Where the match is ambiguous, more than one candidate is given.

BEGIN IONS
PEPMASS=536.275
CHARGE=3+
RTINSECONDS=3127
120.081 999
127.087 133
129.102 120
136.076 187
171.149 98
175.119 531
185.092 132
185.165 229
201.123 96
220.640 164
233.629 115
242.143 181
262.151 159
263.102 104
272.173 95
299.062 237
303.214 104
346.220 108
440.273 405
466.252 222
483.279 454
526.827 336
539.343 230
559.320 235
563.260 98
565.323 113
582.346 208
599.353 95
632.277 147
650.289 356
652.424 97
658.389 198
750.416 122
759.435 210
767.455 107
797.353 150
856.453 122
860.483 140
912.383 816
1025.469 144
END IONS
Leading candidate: DRGFSSFDLVHK[Carbamyl]R
Reliability: high
Modifications: carbamylation on K12 | Molecular formula: C70H107N23O21 | Monoisotopic mass: 1605.8012 Da | Explained intensity: 54% | Cleavages seen: 8 of 12 | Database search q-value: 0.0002 | Protein: EFHC1 protein (PTSG_07611, F2UH95) | Residues: 554-566 | Protein's organism: Salpingoeca rosetta | Precursor neutral mass: 1605.803 Da
Assignments: 120.081 [Imm-F], 175.119 [y1], 233.629 [y3-NH3++], 242.143 [y3++], 263.102 [internal FD], 346.220 [y2], 466.252 [y3-NH3], 483.279 [y3], 563.260 [b5], 565.323 [y4-NH3], 582.346 [y4], 632.277 [b6-H2O], 650.289 [b6], 797.353 [b7], 912.383 [b8], 1025.469 [b9]

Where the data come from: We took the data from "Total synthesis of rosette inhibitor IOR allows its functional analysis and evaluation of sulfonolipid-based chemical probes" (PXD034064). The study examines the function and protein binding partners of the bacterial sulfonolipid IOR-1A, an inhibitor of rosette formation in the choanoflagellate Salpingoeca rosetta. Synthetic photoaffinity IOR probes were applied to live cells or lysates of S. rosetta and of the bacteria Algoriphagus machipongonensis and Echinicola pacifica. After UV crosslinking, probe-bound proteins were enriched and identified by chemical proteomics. Protease for the digest: trypsin.